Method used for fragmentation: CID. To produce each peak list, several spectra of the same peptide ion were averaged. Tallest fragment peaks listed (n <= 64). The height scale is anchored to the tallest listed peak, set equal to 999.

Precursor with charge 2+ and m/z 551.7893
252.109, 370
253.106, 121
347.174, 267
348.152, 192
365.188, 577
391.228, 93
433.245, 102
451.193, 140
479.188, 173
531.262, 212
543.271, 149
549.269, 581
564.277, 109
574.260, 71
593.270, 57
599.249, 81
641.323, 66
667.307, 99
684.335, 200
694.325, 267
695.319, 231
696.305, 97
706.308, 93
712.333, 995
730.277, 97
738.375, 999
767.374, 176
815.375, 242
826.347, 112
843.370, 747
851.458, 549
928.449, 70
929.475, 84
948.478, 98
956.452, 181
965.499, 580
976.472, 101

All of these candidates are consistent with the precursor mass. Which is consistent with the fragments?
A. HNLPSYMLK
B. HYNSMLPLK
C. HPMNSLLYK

A

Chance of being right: 0.99
Assigned peaks:
| m/z | ion |
|---|---|
| 252.109 | b2+ |
| 347.174 | b3-H2O+ |
| 348.152 | b6-NH3++ |
| 365.188 | b3+ |
| 391.228 | y3+ |
| 479.188 | int PSYM |
| 531.262 | b5-H2O+ |
| 543.271 | parent-NH3++ |
| 549.269 | b5+ |
| 641.323 | y5+ |
| 684.335 | a6+ |
| 694.325 | b6-H2O+ |
| 695.319 | b6-H2O+ M+1 |
| 712.333 | b6+ |
| 738.375 | y6+ |
| 815.375 | a7+ |
| 826.347 | b7-NH3+ |
| 843.370 | b7+ |
| 851.458 | y7+ |
| 928.449 | a8+ |
| 948.478 | y8-NH3+ |
| 956.452 | b8+ |
| 965.499 | y8+ |